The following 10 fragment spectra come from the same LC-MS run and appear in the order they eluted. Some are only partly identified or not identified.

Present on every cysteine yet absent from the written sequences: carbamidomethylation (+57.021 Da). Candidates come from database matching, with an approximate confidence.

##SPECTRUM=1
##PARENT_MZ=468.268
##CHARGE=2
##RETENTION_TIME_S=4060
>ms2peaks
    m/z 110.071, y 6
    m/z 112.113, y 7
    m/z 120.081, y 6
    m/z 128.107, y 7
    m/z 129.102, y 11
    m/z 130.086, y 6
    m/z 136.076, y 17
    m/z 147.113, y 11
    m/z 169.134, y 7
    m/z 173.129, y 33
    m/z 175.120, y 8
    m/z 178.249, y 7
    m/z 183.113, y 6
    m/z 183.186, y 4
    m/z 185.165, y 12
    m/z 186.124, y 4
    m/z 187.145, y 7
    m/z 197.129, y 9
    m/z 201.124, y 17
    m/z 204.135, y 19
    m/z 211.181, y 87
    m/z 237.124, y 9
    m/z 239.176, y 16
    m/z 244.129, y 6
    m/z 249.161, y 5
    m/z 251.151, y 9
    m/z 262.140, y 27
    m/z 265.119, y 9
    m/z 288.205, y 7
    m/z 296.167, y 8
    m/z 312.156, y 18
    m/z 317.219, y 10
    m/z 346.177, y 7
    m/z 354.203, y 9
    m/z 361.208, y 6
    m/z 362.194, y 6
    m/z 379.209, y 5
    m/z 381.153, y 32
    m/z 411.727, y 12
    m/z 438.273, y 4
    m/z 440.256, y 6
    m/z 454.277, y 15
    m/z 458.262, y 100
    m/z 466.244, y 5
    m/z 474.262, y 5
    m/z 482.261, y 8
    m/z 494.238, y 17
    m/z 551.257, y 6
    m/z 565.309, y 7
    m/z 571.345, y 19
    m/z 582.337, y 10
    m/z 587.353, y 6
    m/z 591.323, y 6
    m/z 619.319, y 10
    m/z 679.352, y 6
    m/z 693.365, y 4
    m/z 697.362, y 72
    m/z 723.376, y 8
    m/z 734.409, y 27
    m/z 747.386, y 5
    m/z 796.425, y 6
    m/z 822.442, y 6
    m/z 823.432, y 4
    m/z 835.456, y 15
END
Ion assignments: y_1 (147.11); y_2 (204.14); y_3 (317.22); y_4 (454.28); y_5 (582.34); y_6 (697.36); y_7 (796.43); b_2 (239.18); b_3 (354.20); b_4 (482.26); b_5 (619.32); y_1-H2O (129.10); y_1-NH3 (130.09); y_2-H2O (186.12); y_5-NH3 (565.31); y_6-H2O (679.35); a_1 (112.11); a_2 (211.18); a_5 (591.32); internal QHL (379.21); internal DQH (381.15); internal DQHL (494.24); immonium H (110.07)
Candidate: (+26.02)-LVDQHLGK
Match probability: 35%
Other possibilities: anything else [65%]

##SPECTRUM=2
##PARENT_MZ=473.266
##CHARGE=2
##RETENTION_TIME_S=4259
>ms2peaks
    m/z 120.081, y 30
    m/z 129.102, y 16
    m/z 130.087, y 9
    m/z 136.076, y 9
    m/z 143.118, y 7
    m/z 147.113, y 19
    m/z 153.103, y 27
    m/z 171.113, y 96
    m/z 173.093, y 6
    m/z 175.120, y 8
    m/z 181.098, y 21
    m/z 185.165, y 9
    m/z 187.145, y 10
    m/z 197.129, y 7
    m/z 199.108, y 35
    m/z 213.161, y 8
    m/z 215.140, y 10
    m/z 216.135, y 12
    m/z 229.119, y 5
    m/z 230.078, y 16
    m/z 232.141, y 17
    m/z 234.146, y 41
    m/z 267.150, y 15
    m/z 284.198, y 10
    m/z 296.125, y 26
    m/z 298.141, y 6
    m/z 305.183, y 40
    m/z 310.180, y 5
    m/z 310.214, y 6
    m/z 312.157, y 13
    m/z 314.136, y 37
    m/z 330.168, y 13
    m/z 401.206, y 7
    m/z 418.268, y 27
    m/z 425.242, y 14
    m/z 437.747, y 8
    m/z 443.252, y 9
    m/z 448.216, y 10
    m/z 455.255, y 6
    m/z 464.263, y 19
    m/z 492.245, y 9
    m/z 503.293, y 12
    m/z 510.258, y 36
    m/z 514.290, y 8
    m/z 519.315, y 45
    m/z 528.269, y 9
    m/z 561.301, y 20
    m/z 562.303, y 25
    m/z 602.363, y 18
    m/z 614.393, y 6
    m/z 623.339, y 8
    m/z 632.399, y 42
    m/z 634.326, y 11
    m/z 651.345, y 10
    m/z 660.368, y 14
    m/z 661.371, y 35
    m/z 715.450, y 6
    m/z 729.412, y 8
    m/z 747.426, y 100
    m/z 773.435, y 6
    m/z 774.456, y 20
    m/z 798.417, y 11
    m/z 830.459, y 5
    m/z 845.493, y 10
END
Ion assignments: y_1 (147.11); y_2 (234.15); y_3 (305.18); y_4 (418.27); y_5 (519.32); y_6 (632.40); y_7 (747.43); b_2 (199.11); b_3 (314.14); b_5 (528.27); y_1-H2O (129.10); y_1-NH3 (130.09); y_2-H2O (216.14); y_6-H2O (614.39); y_7-H2O (729.41); y_8-H2O (830.46); b_2-H2O (181.10); b_3-H2O (296.13); b_5-H2O (510.26); b_6-H2O (623.34); a_2 (171.11); prec-H2O²⁺ (464.26); internal LT-CO (187.15); internal LT-H2O (197.13); internal LT (215.14); internal DL (229.12); internal TDL-H2O (312.16); internal TDL (330.17); internal DLTL (443.25)
Candidate: (+26.02)-ATDLTLASK
Match probability: 85%
Other possibilities: anything else [15%]

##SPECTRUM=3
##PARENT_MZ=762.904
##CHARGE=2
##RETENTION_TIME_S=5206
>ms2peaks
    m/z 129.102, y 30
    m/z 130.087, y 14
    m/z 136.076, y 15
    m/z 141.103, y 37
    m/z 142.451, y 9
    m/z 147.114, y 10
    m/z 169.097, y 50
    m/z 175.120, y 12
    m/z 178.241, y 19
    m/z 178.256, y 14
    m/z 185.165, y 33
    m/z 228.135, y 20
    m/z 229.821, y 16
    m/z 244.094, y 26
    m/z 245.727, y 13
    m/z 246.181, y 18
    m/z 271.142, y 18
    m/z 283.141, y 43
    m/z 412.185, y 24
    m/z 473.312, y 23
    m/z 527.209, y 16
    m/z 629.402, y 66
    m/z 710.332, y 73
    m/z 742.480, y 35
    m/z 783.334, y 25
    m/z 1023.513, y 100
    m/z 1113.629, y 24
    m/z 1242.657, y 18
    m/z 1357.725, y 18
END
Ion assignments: y_1 (147.11); y_2 (246.18); y_4 (473.31); y_6 (629.40); y_7 (742.48); y_10 (1113.63); y_11 (1242.66); b_2 (169.10); b_3 (283.14); b_4 (412.19); b_5 (527.21); b_7 (783.33); y_1-H2O (129.10); y_1-NH3 (130.09); a_2 (141.10); internal NI (228.14); internal NE (244.09); internal GVN (271.14)
Candidate: (+26.02)-AANEDQQIGVNIVK
Match probability: 90%
Other possibilities: n/a

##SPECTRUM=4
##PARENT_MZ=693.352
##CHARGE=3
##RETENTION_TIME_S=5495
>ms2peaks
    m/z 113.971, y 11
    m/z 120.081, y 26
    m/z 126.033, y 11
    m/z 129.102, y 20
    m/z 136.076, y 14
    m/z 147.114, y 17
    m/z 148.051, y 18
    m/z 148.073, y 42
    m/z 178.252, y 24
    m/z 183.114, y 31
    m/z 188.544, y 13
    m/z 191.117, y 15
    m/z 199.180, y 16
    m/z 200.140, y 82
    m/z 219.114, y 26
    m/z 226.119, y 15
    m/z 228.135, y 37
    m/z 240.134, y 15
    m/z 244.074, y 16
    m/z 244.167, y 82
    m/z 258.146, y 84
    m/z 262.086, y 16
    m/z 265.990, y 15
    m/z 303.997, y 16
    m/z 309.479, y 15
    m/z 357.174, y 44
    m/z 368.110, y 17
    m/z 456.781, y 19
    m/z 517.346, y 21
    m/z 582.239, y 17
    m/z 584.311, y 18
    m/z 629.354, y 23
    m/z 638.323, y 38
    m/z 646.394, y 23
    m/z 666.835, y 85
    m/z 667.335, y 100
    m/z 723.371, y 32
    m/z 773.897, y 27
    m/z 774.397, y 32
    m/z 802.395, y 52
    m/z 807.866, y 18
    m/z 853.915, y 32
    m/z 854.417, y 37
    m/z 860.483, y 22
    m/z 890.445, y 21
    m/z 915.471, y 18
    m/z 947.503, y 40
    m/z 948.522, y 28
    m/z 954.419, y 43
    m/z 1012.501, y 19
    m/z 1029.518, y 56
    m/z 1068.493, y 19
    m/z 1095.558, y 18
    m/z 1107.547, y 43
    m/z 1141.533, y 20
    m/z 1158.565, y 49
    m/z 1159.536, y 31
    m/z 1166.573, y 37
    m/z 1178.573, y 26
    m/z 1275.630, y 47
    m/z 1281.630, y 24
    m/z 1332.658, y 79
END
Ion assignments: y_1 (147.11); y_4 (517.35); y_5 (646.39); y_7 (860.48); y_8 (947.50); y_9 (1107.55); y_10 (1178.57); y_11 (1275.63); y_11²⁺ (638.32); y_12 (1332.66); y_12²⁺ (666.84); y_13²⁺ (723.37); y_14²⁺ (773.90); y_15²⁺ (853.92); b_3 (258.15); y_1-H2O (129.10); y_3-NH3²⁺ (200.14); y_5-NH3 (629.35); b_3-H2O (240.13); internal GPA (226.12); y_12²⁺ iso1 (667.34); y_14²⁺ iso1 (774.40); y_15²⁺ iso1 (854.42)
Candidate: TGVICTIGPACSDVETLRK via the M+1 peak
Match probability: 99%
Other possibilities: n/a

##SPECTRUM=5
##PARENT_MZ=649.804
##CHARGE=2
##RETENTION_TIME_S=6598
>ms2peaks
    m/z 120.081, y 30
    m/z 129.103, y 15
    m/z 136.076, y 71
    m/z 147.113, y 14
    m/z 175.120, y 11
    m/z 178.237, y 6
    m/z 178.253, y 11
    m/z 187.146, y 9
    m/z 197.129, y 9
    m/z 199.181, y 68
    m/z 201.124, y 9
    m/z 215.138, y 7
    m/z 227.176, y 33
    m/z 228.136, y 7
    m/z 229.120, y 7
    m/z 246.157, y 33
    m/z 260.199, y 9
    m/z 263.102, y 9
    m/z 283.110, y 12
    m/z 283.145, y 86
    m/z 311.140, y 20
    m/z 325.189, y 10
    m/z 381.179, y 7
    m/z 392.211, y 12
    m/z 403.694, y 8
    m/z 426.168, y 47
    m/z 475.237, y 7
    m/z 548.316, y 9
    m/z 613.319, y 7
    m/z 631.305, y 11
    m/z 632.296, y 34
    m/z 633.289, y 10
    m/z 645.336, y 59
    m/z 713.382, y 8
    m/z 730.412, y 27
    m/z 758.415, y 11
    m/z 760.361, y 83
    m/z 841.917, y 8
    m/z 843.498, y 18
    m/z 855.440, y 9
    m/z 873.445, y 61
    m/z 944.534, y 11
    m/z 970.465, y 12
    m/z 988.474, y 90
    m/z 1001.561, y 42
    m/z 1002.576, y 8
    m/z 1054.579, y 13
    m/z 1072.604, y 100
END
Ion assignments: y_1 (175.12); y_2 (246.16); y_6 (645.34); y_7 (760.36); y_8 (873.45); y_9 (988.47); b_2 (311.14); b_3 (426.17); y_8-H2O (855.44); y_9-H2O (970.47); a_2 (283.15); internal DL-CO (201.12); internal LN (228.14); internal DL (229.12); internal FD (263.10); immonium F (120.08); immonium Y (136.08)
Candidate: YFDLN(+0.98)GLNDAR
Match probability: 99%
Other possibilities: n/a

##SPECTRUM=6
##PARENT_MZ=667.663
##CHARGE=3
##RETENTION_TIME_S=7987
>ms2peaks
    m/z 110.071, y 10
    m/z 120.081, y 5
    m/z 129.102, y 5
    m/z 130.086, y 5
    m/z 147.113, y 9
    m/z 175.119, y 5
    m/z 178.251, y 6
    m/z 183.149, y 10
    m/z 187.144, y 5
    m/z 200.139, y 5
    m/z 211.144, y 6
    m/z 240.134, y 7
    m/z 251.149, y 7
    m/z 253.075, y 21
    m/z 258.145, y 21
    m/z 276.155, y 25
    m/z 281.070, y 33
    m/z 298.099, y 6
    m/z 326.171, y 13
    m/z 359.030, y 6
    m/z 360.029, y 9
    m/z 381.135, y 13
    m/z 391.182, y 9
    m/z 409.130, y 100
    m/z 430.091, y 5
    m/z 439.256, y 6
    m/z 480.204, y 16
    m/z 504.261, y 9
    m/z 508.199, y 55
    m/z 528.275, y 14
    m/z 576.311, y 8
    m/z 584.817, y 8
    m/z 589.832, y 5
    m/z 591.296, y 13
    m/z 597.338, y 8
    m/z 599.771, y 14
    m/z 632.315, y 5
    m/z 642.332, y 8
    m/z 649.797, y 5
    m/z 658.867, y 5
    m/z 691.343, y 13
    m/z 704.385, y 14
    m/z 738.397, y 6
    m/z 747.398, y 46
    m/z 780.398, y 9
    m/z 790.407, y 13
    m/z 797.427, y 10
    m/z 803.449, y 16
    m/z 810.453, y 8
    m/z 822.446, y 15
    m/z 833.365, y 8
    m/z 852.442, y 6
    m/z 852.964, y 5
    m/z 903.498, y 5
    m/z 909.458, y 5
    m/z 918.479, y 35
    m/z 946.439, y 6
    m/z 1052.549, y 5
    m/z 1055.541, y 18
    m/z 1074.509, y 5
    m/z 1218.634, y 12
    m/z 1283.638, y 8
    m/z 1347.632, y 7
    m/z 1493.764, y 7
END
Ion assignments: y_1 (147.11); y_2 (276.16); y_3 (391.18); y_4 (504.26); y_5 (591.30); y_6 (704.39); y_7 (803.45); y_8 (918.48); y_9 (1055.54); y_9²⁺ (528.28); y_10²⁺ (584.82); y_11 (1283.64); y_11²⁺ (642.33); y_13 (1493.76); y_13²⁺ (747.40); y_15²⁺ (852.44); b_2 (298.10); b_3 (409.13); b_4 (508.20); b_7 (833.37); b_8 (946.44); b_10²⁺ (599.77); y_1-H2O (129.10); y_1-NH3 (130.09); y_2-H2O (258.15); y_10-NH3²⁺ (576.31); y_13-H2O²⁺ (738.40); a_3 (381.14); a_4 (480.20); internal PI-CO (183.15); internal PI (211.14); internal LH (251.15); internal PID (326.17); internal PIDL (439.26); internal PIDLHD (691.34); immonium H (110.07)
Candidate: CHQ(-17.03)VPIDLHDVLSLDEK
Match probability: 75%
Other possibilities: anything else [25%]

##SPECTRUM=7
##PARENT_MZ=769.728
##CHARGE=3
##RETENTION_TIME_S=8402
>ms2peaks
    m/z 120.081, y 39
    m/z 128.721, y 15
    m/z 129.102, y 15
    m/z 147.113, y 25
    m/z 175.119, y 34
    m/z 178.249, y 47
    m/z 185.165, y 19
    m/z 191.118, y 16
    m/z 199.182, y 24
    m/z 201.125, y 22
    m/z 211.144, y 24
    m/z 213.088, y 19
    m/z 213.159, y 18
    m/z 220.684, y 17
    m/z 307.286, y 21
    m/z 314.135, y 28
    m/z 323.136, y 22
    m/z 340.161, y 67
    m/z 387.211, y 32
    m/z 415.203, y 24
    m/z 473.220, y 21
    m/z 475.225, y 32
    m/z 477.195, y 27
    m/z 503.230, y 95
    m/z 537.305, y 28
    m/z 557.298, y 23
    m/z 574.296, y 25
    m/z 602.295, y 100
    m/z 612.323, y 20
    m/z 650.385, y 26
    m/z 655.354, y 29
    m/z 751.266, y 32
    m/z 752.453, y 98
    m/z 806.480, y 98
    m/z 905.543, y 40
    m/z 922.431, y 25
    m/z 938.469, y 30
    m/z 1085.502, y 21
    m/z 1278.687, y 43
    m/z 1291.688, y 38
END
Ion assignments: y_1 (147.11); y_5 (537.31); y_6 (650.39); y_8 (806.48); y_9 (905.54); y_12 (1291.69); b_3 (340.16); b_4 (503.23); b_5 (602.30); y_1-H2O (129.10); b_3-NH3 (323.14); a_5 (574.30); internal PM(+15.99)GI (415.20)
Candidate: (+26.02)-QGQYVPM(+15.99)GIEEQVGVIYAGVK
Match probability: 35%
Other possibilities: anything else [65%]

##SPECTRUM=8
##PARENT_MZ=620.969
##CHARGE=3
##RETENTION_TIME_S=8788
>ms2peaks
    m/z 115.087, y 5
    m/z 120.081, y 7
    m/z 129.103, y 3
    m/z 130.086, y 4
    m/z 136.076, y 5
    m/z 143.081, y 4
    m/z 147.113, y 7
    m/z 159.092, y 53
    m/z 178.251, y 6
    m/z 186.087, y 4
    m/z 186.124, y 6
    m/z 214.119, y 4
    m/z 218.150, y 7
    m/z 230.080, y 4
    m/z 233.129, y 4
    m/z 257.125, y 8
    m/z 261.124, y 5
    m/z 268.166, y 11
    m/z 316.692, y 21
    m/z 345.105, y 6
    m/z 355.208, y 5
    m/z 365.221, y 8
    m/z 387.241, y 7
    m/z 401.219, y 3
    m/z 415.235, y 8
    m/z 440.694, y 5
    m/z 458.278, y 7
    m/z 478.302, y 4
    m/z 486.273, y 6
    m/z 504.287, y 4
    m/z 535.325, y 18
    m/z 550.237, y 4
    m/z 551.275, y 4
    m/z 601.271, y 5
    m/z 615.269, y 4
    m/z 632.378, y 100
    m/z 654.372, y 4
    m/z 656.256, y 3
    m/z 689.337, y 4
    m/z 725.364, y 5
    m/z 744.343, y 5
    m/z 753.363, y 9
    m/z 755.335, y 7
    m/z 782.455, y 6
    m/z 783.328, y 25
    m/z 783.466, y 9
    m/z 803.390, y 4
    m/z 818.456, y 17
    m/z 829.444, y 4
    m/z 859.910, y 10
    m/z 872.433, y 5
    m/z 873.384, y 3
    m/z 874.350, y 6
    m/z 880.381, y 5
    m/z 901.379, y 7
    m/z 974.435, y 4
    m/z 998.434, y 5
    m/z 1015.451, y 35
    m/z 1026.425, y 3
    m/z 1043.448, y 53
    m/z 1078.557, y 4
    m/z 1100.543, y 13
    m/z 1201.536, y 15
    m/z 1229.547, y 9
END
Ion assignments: y_1 (147.11); y_2 (218.15); y_3 (365.22); y_4 (478.30); y_5 (535.33); y_5²⁺ (268.17); y_6 (632.38); y_6²⁺ (316.69); y_7 (818.46); y_12²⁺ (753.36); y_14²⁺ (859.91); b_2 (143.08); b_3 (257.13); b_7 (783.33); b_8 (880.38); b_9 (1043.45); y_1-H2O (129.10); y_1-NH3 (130.09); y_7-NH3²⁺ (401.22); b_9-NH3 (1026.43); a_2 (115.09); a_7 (755.34); a_9 (1015.45); internal AN (186.09); internal NV-CO (186.12); internal NV (214.12); internal PY-CO (233.13); internal PY (261.12); internal PGLF (415.24); internal PGLFA (486.27); immonium F (120.08); immonium Y (136.08); immonium W (159.09)
Candidate: AANVEFEPYWPGLFAK with a sodium ion in place of a proton (+21.982 Da); the site is not settled
Match probability: 90%
Other possibilities: n/a

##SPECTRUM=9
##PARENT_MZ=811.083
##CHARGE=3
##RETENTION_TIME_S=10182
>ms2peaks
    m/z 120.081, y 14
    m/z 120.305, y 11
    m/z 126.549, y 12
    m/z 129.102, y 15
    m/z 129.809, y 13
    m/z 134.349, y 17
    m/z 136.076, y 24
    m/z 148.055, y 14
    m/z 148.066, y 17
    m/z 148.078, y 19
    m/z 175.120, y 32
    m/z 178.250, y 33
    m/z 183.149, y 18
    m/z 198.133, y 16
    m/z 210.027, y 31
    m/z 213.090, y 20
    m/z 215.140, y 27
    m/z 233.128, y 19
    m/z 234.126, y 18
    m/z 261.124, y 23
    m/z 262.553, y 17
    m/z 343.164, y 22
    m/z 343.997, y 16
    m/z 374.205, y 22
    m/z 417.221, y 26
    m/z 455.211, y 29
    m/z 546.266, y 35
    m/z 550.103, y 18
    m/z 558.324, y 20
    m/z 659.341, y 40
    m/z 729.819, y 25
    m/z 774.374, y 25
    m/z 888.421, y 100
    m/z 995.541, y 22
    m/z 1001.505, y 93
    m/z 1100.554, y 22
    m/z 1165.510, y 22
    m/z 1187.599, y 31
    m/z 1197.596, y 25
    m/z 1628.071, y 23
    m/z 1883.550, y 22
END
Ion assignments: y_1 (175.12); y_4 (417.22); y_5 (546.27); y_6 (659.34); y_7 (774.37); y_8 (888.42); y_9 (1001.51); y_10 (1100.55); y_11 (1187.60); b_4-H2O (455.21); b_9-H2O (995.54); a_2 (215.14); internal NVE (343.16)
Candidate: EIETLITNVETSVINDLEAGNR via the M+1 peak
Match probability: 90%
Other possibilities: n/a

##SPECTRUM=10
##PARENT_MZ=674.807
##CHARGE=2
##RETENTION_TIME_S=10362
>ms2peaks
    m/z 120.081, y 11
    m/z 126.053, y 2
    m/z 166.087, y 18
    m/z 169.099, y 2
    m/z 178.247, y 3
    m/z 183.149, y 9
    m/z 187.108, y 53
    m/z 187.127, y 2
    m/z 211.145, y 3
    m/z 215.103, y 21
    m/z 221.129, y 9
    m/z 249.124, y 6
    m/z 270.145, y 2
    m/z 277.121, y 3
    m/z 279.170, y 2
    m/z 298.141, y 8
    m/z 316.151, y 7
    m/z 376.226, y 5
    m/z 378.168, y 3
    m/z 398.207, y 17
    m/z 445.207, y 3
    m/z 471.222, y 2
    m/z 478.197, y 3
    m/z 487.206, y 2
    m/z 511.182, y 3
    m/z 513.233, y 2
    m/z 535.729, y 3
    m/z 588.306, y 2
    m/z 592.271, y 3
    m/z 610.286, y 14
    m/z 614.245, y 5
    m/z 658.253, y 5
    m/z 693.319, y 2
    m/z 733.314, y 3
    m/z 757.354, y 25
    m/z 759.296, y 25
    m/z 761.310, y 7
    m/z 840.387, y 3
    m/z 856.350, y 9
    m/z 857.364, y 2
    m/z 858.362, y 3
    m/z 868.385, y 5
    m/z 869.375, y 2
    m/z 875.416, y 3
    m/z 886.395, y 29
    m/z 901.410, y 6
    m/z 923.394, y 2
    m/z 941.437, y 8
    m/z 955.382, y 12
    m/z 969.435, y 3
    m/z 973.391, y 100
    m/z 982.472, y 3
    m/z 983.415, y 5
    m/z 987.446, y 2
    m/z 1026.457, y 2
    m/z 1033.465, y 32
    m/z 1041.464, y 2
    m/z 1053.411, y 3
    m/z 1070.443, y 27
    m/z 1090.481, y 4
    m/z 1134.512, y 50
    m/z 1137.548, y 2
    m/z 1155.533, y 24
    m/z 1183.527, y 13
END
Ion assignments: y_1 (166.09); y_2 (279.17); y_3 (376.23); y_4 (513.23); y_5 (610.29); y_6 (757.35); y_7 (886.40); y_8 (1033.47); y_9 (1134.51); b_2 (215.10); b_3 (316.15); b_8 (973.39); b_9 (1070.44); b_10 (1183.53); y_7-H2O (868.39); b_3-H2O (298.14); b_4-H2O (445.21); b_8-H2O (955.38); a_2 (187.11); a_10 (1155.53); internal PI-CO (183.15); internal PI (211.15); internal TF-CO (221.13); internal TF (249.12); internal FE (277.12); internal TFE (378.17); internal EFPD(+21.98) (511.18); immonium F (120.08)
Candidate: DVTFEFPDPIF with a sodium ion in place of a proton (+21.982 Da); the site is not settled
Match probability: 90%
Other possibilities: n/a

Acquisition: Derived from Caenorhabditis elegans. Sample conditions: material: whole body; genotype: wild type; treatment: Escherichia coli OP50 (control); time: 12 h post L4 (young adult); medium: peptone-free medium plates. Digestion enzyme: trypsin. Run on Orbitrap Fusion Lumos, fragmented with HCD.